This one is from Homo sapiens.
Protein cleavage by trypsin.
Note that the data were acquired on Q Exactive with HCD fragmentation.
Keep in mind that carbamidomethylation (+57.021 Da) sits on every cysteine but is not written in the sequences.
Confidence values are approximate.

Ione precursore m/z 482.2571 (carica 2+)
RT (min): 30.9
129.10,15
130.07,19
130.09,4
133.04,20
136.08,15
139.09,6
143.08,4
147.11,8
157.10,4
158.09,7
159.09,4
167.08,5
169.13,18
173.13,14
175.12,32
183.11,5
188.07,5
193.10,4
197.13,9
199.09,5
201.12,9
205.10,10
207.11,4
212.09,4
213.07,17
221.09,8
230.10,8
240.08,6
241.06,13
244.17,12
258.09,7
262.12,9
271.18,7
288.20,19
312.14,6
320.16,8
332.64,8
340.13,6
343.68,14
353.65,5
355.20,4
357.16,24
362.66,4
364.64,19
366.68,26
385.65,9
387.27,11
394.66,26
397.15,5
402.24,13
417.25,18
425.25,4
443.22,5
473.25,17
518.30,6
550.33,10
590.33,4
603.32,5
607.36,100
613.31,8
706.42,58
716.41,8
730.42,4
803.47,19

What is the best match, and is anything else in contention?
* CPVGYVLR (99%)

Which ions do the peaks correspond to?
  175.12 y1
  288.20 y2
  387.27 y3
  550.33 y4
  607.36 y5
  706.42 y6
  803.47 y7
  402.24 y7++
  258.09 b2
  357.16 b3
  158.09 y1-NH3
  271.18 y2-NH3
  590.33 y5-NH3
  240.08 b2-H2O
  133.04 a1
  230.10 a2
  473.25 precursor-H2O++
  129.10 internal VG-CO
  157.10 internal VG
  169.13 internal PV-CO
  193.10 internal GY-CO
  197.13 internal PV
  221.09 internal GY
  320.16 internal VGY
  136.08 Imm-Y